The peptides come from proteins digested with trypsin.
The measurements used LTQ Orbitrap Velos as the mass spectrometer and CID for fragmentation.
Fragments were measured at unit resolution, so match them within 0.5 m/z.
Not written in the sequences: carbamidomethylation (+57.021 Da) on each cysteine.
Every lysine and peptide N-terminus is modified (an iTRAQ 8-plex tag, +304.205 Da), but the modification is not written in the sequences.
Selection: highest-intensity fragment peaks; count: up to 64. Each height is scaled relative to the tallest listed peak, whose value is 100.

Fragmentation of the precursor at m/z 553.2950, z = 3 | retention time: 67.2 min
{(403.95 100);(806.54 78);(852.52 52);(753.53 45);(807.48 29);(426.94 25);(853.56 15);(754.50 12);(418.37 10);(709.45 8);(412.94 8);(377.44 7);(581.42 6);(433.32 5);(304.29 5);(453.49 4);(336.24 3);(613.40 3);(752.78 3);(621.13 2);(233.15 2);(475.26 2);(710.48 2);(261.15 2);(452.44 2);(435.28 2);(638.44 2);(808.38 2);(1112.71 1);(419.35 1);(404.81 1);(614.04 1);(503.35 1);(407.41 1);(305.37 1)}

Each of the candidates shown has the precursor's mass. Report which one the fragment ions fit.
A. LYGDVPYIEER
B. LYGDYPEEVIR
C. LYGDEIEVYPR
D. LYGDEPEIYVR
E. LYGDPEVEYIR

A, namely LYGDVPYIEER. b and y ion matches: 13 for A, 6 for B, 7 for C, 6 for D and 8 for E.

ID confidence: 99%
Annotation: 304.29 is y2, 377.44 is b4++, 403.95 is y6++, 418.37 is b1, 419.35 is b1 isotope, 426.94 is b5++, 433.32 is y3, 453.49 is y7++, 475.26 is b6++, 581.42 is b2, 613.40 is b8++, 621.13 is y10++, 638.44 is b3, 709.45 is y5, 710.48 is y5 isotope, 753.53 is b4, 754.50 is b4 isotope, 806.54 is y6, 807.48 is y6 isotope, 852.52 is b5, 853.56 is b5 isotope, 1112.71 is b7